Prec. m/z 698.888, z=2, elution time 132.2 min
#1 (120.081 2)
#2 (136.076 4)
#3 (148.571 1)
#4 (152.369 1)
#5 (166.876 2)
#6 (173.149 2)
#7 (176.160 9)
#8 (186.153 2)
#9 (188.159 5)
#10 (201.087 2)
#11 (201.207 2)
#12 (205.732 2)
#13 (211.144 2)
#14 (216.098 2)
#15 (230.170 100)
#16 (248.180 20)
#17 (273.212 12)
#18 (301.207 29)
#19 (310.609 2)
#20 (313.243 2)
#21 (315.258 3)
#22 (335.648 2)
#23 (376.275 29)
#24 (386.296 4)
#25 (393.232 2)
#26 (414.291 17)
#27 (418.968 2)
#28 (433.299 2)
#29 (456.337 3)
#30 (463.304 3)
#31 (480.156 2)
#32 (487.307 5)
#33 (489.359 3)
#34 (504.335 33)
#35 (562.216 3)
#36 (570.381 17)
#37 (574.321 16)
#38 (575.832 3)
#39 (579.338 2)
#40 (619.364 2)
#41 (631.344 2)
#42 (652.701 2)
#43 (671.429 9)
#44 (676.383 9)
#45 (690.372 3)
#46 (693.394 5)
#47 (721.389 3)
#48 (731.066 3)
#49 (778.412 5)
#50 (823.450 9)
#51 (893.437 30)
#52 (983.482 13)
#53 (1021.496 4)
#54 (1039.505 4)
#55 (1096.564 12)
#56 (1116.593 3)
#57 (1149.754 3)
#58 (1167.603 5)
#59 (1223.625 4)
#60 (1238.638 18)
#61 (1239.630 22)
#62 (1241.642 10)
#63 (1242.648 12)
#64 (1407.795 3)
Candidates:
1. [TMT6plex]-ALC[Carbamidomethyl]FGDQK[TMT6plex] | 0.99
PTMs: a TMT 6/10/11-plex tag on the N-terminus, carbamidomethylation on C3 and a TMT 6/10/11-plex tag on K8 | Formula: C56[13C]8H103N13[15N]2O17S | Intensity explained: 62% | Bond coverage: 7 of 7 | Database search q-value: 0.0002 | Protein match: Glyoxalase domain-containing protein 5 (GLOD5, A6NK44) | Protein positions: 72-79 | Species: Homo sapiens
Labelled peaks:
m/z 376.275: y1+
m/z 504.335: y2+
m/z 619.364: y3+
m/z 676.383: y4+
m/z 823.450: y5+
m/z 983.482: y6+
m/z 1096.564: y7+
m/z 301.207: b1+
m/z 414.291: b2+
m/z 574.321: b3+
m/z 721.389: b4+
m/z 778.412: b5+
m/z 893.437: b6+
m/z 1021.496: b7+
m/z 487.307: y2-NH3+
m/z 273.212: a1+
m/z 386.296: a2+
m/z 693.394: a4+
m/z 690.372: prec-NH3++
m/z 480.156: internal C[Carbamidomethyl]FGD
m/z 120.081: F immonium
m/z 230.170: cleaved tag

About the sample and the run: Derived from Homo sapiens. The sample: material: lung tissue; clinical group: never-smoker lung adenocarcinoma without EGFR or ALK alteration; extract: tryptic peptides, high-pH reversed-phase fraction, global proteome; fraction: 10. Protein cleavage by trypsin. The peptide ions were fragmented by HCD; the mass spectrometer was Q Exactive.